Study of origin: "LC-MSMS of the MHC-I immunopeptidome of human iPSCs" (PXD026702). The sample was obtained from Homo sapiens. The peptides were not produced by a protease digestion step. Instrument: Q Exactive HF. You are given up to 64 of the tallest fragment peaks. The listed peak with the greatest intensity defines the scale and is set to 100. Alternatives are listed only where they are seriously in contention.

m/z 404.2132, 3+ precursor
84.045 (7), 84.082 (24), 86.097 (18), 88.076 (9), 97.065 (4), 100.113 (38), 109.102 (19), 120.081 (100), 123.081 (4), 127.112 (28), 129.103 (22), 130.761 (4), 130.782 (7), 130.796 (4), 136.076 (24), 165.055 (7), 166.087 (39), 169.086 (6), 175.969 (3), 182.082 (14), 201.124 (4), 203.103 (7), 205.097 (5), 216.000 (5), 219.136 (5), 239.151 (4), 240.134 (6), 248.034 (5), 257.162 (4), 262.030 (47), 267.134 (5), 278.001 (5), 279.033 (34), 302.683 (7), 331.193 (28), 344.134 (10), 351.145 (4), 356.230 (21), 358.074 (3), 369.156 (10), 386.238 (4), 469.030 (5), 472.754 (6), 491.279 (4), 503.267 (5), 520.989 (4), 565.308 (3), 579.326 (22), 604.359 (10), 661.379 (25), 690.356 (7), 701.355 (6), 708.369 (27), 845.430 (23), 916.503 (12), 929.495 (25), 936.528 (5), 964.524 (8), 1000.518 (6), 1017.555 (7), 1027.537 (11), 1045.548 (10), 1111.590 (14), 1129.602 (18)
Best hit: KQVM(ox)EGRVTF 0.99
Chemical formula: C52H87N15O16S
Calculated monoisotopic mass: 1209.6176 Da
Error: +0.1 ppm
Matched intensity: 38%
Cleavages seen: 7 of 9
Source protein: ADP-ribosylation factor-binding protein GGA2 (GGA2, Q9UJY4)
Location: 311-320
Organism: Homo sapiens
Precursor neutral mass: 1209.618 Da
Order not shown by the fragments: K1-Q2, G6-R7
Peak annotations: 84.045: Imm-E-H2O | 84.082: Imm-K-NH3 | 120.081: Imm-F | 166.087: y1 | 239.151: b2-H2O | 240.134: b2-NH3 | 257.162: b2 | 267.134: y2 | 356.230: b3 | 472.754: b8++ | 503.267: b4 | 579.326: y5 | 690.356: y6-H2O | 708.369: y6 | 845.430: b7 | 1017.555: a9 | 1027.537: b9-H2O | 1045.548: b9